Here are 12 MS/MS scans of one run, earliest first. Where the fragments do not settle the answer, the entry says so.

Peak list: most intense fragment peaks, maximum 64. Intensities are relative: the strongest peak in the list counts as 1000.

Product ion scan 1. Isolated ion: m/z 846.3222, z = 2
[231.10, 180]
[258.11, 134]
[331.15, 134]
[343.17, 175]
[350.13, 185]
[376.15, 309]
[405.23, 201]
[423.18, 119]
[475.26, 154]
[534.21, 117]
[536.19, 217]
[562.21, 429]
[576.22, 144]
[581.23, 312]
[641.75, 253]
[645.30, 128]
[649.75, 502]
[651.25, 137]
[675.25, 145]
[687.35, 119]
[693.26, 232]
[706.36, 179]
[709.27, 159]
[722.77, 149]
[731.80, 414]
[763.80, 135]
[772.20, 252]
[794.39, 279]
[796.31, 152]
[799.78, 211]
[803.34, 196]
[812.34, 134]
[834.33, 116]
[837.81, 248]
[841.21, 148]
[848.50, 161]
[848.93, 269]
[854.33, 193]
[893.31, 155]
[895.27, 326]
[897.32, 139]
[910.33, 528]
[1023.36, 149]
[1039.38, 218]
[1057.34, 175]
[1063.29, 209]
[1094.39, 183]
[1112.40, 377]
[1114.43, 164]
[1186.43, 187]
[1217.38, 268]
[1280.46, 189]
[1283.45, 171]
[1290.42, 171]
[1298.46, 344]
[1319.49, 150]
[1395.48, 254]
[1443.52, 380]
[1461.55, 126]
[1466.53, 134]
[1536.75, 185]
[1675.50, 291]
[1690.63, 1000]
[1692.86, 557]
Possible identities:
1) ETYGEMADC[Carbamidomethyl]C[Carbamidomethyl]AKQE - confident, 99%
Peaks accounted for: 258.11: y2-H2O+, 350.13: int YGE, 376.15: b3-H2O+, 475.26: y4+, 562.21: b5-H2O+, 649.75: y11++, 693.26: b6-H2O+, 722.77: y12-NH3++, 763.80: b13-H2O++, 837.81: parent-NH3++, 893.31: y7-NH3+, 897.32: b8+, 910.33: y7+, 1057.34: b9+, 1094.39: y9-H2O+, 1112.40: y9+, 1217.38: b10+, 1280.46: y11-H2O+, 1298.46: y11+, 1443.52: y12-H2O+, 1461.55: y12+

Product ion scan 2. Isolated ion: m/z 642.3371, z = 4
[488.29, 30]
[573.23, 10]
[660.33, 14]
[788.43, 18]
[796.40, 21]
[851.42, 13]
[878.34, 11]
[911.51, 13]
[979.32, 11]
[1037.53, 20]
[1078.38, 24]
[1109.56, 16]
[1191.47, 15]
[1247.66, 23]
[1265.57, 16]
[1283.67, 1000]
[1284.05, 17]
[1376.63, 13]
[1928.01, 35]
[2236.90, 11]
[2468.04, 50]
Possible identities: unidentified

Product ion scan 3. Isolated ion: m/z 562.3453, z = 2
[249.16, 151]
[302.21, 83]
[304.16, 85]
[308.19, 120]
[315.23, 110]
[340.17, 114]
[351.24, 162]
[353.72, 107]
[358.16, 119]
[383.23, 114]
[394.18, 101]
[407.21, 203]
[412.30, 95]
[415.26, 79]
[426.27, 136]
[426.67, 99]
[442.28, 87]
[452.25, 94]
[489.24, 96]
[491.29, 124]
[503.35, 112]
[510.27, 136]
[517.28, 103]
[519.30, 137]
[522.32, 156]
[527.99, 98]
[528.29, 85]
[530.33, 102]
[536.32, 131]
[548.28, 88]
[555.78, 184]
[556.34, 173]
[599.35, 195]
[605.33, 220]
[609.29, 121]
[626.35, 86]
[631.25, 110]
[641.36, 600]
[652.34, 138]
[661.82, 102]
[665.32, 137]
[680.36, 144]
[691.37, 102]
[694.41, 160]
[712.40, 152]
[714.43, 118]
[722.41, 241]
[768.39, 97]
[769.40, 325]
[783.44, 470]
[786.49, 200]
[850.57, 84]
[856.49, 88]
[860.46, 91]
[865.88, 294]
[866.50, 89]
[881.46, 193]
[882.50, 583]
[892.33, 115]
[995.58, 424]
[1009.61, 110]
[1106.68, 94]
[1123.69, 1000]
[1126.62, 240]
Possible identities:
1) KLVAAS[Dehydrated]QAALGL - leaning, 70%
2) something else - doubtful, 30%
Peaks accounted for: 302.21: y3+, 412.30: b4+, 641.36: y7+, 712.40: y8+, 783.44: y9+, 882.50: y10+, 995.58: y11+, 1123.69: parent+

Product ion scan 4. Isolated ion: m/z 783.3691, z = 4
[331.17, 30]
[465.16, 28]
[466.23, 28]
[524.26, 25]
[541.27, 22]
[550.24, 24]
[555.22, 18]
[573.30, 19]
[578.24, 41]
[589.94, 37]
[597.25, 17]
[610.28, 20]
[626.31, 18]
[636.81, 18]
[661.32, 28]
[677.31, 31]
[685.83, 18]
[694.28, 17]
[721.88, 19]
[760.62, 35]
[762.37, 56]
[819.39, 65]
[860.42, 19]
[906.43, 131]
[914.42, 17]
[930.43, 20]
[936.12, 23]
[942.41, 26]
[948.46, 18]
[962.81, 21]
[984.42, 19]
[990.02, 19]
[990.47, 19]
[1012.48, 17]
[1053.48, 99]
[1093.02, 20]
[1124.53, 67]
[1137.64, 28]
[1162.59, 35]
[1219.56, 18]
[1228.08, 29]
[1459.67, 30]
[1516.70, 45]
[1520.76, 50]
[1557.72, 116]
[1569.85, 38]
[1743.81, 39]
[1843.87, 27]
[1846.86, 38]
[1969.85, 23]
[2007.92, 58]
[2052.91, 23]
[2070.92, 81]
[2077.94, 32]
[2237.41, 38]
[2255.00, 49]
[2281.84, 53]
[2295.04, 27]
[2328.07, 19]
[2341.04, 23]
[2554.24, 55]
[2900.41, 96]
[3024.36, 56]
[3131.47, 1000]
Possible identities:
1) C[Carbamidomethyl]SPHLVLSALT[Dehydrated]SDNHGATYAFSGTHYWR - doubtful, 35%
2) C[Carbamidomethyl]SPHLVLSALTSD[Dehydrated]NHGATYAFSGTHYWR - doubtful, 20%
3) C[Carbamidomethyl]SPHLVLSALTS[Dehydrated]DNHGATYAFSGTHYWR - doubtful, 20%
4) C[Carbamidomethyl]SPHLVLS[Dehydrated]ALTSDNHGATYAFSGTHYWR - doubtful, 5%
5) something else - doubtful, 20%
These differ only in where the modification sits.
Peaks accounted for, taking the likeliest candidate: 331.17: y4++, 524.26: y3+, 589.94: y15+++, 661.32: y4+, 685.83: y11-H2O++, 762.37: y5+, 819.39: y6+, 906.43: y7+, 1053.48: y8+, 1124.53: y9+, 1459.67: y12+, 1516.70: y13+, 1843.87: b18+, 1969.85: y17+, 2052.91: y18+, 2077.94: b20+, 2295.04: b22-NH3+

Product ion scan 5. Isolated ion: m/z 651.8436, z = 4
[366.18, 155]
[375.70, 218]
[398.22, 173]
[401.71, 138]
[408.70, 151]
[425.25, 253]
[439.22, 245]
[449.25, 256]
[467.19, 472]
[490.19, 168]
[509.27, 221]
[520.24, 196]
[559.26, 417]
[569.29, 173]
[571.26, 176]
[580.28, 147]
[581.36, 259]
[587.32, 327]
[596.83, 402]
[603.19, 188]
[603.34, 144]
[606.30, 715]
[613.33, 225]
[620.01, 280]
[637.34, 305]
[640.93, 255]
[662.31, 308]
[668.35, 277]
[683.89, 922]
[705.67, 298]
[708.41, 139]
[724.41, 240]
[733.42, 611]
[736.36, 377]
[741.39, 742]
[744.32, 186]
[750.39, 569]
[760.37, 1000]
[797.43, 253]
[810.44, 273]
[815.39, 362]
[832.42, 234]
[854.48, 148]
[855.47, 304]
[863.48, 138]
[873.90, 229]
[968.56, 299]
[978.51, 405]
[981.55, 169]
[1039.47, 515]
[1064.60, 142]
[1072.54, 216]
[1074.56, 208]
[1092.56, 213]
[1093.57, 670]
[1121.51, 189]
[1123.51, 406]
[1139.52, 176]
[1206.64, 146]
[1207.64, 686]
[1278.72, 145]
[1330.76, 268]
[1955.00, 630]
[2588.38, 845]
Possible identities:
1) LFHTNFYDTVGTIQLIN[Deamidated]DHVKK - leaning, 80%
2) something else - doubtful, 20%
Peaks accounted for: 398.22: b3+, 467.19: int N[Deamidated]DHV, 683.89: y12++, 724.41: y13-H2O++, 733.42: y13++, 741.39: y6+, 760.37: b6+, 854.48: y7+, 1121.51: b9-H2O+, 1139.52: b9+

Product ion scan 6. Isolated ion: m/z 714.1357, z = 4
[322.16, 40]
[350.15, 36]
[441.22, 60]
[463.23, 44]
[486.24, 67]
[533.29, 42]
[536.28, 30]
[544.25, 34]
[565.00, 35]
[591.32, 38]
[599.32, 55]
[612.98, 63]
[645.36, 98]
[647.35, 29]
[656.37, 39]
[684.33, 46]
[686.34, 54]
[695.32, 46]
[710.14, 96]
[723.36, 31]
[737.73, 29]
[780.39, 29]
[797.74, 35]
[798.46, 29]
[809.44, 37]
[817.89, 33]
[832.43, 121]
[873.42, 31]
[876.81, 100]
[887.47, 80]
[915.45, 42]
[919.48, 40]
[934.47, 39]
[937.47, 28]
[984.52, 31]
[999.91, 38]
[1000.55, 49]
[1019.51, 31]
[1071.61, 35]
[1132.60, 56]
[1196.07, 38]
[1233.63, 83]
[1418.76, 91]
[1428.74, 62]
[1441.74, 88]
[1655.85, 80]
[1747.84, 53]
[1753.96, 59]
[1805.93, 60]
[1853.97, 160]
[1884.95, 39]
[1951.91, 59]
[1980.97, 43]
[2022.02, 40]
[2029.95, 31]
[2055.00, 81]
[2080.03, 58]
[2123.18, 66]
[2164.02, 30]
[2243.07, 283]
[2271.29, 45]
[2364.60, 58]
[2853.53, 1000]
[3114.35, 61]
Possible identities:
1) PETLNELHLDHNKIQAIELEDLLR - leaning, 75%
2) something else - doubtful, 25%
Peaks accounted for: 645.36: y5+, 656.37: b17+++, 684.33: b6+, 780.39: b7-NH3+, 887.47: y7+, 919.48: y23+++, 934.47: b8+, 1000.55: y8+, 1071.61: y9+, 1853.97: b16+, 2853.53: parent+

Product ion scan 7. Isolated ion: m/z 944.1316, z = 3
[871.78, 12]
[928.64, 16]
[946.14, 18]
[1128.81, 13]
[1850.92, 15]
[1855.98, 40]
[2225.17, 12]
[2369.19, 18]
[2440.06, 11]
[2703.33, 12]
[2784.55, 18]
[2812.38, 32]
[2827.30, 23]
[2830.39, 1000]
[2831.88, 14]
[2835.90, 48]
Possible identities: unassigned

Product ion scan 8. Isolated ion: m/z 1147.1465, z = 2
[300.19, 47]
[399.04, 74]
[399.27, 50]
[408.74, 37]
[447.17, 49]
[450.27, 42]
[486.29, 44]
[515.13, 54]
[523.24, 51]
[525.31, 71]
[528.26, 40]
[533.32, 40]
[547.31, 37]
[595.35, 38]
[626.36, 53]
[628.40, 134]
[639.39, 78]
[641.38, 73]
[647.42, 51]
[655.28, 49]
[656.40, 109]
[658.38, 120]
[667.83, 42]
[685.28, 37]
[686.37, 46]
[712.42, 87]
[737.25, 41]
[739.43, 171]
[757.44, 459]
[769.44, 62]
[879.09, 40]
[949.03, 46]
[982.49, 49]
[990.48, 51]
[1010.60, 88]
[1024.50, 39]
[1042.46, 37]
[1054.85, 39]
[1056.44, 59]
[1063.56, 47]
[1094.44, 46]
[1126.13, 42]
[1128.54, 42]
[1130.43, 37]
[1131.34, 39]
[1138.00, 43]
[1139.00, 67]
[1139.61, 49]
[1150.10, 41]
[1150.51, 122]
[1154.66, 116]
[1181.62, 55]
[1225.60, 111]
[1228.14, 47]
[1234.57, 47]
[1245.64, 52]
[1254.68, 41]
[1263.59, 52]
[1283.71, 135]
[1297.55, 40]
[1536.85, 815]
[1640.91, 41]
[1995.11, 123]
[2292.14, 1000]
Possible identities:
1) SIVVSGLTPGVEYVYTIQVLR - fairly confident, 85%
2) something else - doubtful, 15%
Peaks accounted for: 300.19: b3+, 399.27: b4+, 486.29: b5+, 525.31: b6-H2O+, 628.40: y5+, 656.40: b7+, 739.43: b8-H2O+, 757.44: b8+, 1010.60: b11+, 1139.61: b12+, 1154.66: y9+, 1283.71: y10+, 1536.85: y13+

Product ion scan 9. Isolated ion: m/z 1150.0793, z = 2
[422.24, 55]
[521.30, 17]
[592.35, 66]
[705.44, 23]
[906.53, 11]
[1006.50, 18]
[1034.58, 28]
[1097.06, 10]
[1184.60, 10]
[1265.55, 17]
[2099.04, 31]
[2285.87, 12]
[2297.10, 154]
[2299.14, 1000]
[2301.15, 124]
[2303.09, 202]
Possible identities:
1) ISSPTETERC[Trioxidation]IESLIAVFQK - doubtful, 35%
2) something else - leaning, 65%
Peaks accounted for: 422.24: y3+, 521.30: y4+, 592.35: y5+, 1006.50: y17++, 1034.58: y9+, 1265.55: b11+, 2099.04: y18+, 2299.14: parent+

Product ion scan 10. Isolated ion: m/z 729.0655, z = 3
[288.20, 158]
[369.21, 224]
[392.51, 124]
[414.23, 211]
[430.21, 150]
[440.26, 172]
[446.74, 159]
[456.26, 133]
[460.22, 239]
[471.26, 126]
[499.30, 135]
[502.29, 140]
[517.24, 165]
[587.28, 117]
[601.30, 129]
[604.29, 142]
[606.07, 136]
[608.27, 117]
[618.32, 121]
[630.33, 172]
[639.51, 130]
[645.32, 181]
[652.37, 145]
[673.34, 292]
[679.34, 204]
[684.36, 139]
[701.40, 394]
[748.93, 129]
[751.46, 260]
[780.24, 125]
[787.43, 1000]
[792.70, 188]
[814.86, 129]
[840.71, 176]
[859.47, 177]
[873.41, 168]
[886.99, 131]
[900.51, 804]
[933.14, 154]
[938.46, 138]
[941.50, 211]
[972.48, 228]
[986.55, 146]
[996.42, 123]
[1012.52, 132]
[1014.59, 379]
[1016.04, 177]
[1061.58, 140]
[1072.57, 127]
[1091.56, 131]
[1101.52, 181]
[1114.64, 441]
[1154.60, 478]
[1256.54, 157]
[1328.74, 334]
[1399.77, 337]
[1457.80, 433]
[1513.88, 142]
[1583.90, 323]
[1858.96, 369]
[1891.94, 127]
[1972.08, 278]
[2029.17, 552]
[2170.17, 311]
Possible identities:
1) [Carbamidomethyl]-VGLSGMAIADVTLLSGFHALR - leaning, 70%
2) something else - doubtful, 30%
Peaks accounted for: 288.20: y2+, 414.23: b4+, 471.26: b5+, 673.34: b7+, 787.43: y7+, 900.51: y8+, 972.48: b10+, 986.55: y19++, 1114.64: y10+, 1154.60: b12-H2O+, 1328.74: y12+, 1399.77: y13+, 1583.90: y15+, 1858.96: y18+, 1972.08: y19+

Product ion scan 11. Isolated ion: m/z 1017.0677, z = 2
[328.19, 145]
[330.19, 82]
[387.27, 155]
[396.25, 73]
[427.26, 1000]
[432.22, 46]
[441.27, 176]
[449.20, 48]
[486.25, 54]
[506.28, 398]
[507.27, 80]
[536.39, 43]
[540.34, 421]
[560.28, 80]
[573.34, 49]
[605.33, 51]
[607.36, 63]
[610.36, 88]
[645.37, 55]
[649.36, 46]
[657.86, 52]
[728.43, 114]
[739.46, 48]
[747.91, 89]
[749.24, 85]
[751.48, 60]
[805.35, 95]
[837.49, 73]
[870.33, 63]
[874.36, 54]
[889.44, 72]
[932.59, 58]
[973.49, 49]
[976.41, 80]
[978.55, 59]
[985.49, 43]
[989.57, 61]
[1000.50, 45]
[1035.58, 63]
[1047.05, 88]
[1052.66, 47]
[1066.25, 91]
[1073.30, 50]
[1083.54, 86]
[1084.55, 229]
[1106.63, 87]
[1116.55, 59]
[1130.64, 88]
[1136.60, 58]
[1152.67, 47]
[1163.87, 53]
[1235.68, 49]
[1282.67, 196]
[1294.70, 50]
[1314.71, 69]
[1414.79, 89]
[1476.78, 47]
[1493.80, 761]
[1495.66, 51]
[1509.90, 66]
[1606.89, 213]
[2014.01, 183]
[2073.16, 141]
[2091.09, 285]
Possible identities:
1) DLVVLPLSITTDFIPSFR - fairly confident, 90%
Peaks accounted for: 328.19: b3+, 427.26: b4+, 506.28: y4+, 540.34: b5+, 837.49: b8+, 932.59: b9-H2O+, 1083.54: y9+, 1152.67: b11+, 1414.79: b13+, 1476.78: y13-NH3+, 1493.80: y13+, 1606.89: y14+

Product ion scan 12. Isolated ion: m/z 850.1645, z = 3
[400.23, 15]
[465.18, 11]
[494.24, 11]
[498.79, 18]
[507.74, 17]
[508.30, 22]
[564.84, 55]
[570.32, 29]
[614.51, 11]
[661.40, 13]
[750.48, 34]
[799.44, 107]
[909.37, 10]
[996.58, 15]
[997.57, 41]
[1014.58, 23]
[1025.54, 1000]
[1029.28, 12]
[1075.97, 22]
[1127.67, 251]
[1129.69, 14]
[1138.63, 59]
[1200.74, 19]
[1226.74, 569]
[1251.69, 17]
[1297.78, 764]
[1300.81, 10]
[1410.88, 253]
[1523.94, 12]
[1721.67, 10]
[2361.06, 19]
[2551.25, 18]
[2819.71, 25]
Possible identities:
1) PLLIDVVTYLVALIPEPSAQQLR - fairly confident, 90%
Peaks accounted for: 400.23: y7++, 750.48: b7+, 799.44: y7+, 996.58: b9-H2O+, 1014.58: b9+, 1025.54: y9+, 1127.67: b10+, 1138.63: y10+, 1226.74: b11+, 1297.78: b12+, 1410.88: b13+, 1523.94: b14+

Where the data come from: Species of origin: Homo sapiens. The study asks which factors drive structural valve deterioration of bioprosthetic heart valves fixed with ethylene glycol diglycidyl ether (EGDE) instead of glutaraldehyde. Proteomes of EGDE-treated bioprosthetic valves explanted because of structural valve deterioration were compared with native aortic valves excised for calcific aortic valve disease. Cleavage enzyme: trypsin. Instrument of acquisition: maXis.